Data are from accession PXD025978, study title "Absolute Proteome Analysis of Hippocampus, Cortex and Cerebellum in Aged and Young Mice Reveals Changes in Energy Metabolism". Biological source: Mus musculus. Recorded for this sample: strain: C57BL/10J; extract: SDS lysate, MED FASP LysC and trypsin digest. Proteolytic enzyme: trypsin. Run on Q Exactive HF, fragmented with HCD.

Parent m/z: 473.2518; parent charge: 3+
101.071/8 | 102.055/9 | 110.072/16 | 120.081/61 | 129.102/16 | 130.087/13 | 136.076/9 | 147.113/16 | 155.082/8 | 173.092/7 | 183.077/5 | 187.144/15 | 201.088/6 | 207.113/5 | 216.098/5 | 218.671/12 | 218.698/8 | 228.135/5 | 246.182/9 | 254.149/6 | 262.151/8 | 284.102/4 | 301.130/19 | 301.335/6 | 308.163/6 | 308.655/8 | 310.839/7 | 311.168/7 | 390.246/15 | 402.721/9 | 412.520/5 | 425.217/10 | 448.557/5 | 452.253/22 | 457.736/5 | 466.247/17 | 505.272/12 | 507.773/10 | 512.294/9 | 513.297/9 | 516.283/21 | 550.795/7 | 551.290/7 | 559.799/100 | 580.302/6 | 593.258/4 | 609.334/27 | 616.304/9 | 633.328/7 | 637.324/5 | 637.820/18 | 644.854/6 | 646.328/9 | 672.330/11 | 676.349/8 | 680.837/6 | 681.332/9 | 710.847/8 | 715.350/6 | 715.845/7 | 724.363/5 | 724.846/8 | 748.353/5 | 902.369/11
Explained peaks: y10(2+) (559.799) | y11(2+) (609.334) | y8(2+) (452.253) | y9(2+) (516.283) | y9-NH3(2+) (507.773) | y7(2+) (402.721) | a1 (102.055) | Imm-Q (101.071) | y10-NH3(2+) (551.290) | a2 (173.092) | y10-H2O(2+) (550.795) | b2 (201.088) | y12(2+) (644.854) | b2-H2O (183.077)
Top hit: EAVSQVRAEATTR, probability 0.99
Modifications: none; Error: +1.0 ppm; Cleavages seen: 6 of 12; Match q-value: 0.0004; Taxon: Mus musculus; Precursor neutral mass: 1416.734 Da